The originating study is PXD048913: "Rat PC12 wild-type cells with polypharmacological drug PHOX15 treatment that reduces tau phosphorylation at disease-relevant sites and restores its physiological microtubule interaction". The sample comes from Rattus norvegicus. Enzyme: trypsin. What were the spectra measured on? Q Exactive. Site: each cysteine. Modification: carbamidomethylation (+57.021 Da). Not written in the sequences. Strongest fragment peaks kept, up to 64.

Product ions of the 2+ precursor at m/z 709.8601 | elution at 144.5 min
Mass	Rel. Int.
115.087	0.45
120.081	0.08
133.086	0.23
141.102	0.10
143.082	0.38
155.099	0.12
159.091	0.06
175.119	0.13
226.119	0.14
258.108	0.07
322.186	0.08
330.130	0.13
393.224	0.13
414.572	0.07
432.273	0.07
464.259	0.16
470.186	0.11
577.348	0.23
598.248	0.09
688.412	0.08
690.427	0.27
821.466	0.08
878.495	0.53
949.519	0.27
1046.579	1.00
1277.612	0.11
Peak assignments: 175.119 y1 +R, 322.186 y2 +F, 393.224 y3 +A, 464.259 y4 +A, 577.348 y5 +L, 690.427 y6 +L, 821.466 y7 +M, 878.495 y8 +G, 949.519 y9 +A, 1046.579 y10 +P, 143.082 b1 +[Carbamyl]-V, 258.108 b2 +D, 470.186 b4 +DP, 598.248 b6 +AG, 115.087 a1, 226.119 internal PAG, 120.081 Imm-F
Top candidate: [Carbamyl]-VDDPAGMLLAAFR
How sure: probable
Runners-up: none
Elemental formula: C62H99N17O19S
Precursor error: +2.3 ppm
Cleavages seen: 12 of 12
Protein: TAP binding protein (Tapbp, A0ABK0LGP5)
Measured neutral mass: 1417.706 Da
Order not shown by the fragments: none